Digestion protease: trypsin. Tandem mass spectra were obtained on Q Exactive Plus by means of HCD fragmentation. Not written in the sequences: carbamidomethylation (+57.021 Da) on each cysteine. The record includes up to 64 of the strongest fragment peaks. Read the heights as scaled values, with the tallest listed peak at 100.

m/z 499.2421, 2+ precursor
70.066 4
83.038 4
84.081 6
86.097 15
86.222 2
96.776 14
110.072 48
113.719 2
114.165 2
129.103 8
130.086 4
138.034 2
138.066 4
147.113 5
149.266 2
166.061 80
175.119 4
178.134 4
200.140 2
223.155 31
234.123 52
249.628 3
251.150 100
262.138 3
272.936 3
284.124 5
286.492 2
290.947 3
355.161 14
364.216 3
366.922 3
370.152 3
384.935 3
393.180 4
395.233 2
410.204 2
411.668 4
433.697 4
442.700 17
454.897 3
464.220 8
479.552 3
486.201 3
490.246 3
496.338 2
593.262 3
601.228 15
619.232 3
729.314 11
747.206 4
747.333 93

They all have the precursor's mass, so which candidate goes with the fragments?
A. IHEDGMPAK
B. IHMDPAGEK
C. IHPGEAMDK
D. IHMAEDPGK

C, namely IHPGEAMDK.

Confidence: 99%
Peak labels:
- 251.150: b2
- 747.333: y7
- 110.072: imm H
- 223.155: a2
- 442.700: y8++
- 601.228: internal-PGEAMD
- 86.097: imm L/I
- 355.161: internal-PGEA
- 464.220: y4
- 129.103: y1-H2O
- 84.081: imm K-NH3
- 284.124: internal-PGE
- 147.113: y1
- 393.180: y3
- 70.066: imm P
- 130.086: y1-NH3
- 433.697: y8-H2O++
- 486.201: internal-PGEAM
- 262.138: y2
- 593.262: y5